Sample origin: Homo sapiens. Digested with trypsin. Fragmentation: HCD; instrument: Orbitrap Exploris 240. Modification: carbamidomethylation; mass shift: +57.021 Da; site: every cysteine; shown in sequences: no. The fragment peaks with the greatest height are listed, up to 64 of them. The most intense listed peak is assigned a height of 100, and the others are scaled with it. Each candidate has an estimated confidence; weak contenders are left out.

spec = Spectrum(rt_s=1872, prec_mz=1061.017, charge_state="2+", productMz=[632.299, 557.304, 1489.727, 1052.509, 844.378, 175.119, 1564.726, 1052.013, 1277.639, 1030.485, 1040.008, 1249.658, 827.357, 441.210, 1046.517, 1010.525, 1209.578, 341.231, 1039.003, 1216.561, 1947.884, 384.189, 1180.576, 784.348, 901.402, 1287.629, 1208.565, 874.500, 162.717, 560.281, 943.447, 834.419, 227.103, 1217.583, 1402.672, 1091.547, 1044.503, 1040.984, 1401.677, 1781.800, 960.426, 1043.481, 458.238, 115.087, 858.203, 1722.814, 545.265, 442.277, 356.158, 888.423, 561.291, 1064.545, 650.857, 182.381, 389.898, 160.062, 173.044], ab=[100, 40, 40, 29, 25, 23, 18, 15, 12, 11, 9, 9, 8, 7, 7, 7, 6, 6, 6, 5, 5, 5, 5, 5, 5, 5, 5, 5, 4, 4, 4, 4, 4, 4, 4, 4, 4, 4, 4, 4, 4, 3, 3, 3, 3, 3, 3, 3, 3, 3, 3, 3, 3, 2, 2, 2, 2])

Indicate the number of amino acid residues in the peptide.
20 amino acid residues.

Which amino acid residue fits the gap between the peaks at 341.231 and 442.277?
Peak-to-peak difference 101.046; matches threonine (T), residue mass 101.048.

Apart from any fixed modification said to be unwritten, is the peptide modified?
No.

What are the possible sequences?
ALRTDYNASVSVPDSSGPER
Certainty: 0.99

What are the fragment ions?
y6 at 632.299, b5 at 557.304, b14 at 1489.727, precursor-NH3(2+) at 1052.509, y8 at 844.378, y1 at 175.119, y15 at 1564.726, precursor-H2O(2+) at 1052.013, b12 at 1277.639, y10 at 1030.485, a12 at 1249.658, y8-NH3 at 827.357, y4-NH3 at 441.210, b3 at 341.231, y12 at 1216.561, y3-NH3 at 384.189, y13 at 1287.629, y9 at 943.447, b7 at 834.419, int(PE) at 227.103, y14 isotope at 1402.672, b10 at 1091.547, y14 at 1401.677, y18-NH3(2+) at 960.426, y4 at 458.238, y5 at 545.265, b4 at 442.277, b8-NH3 at 888.423

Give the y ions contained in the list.
y1, y4, y5, y6, y8, y9, y10, y12, y13, y14 and y15.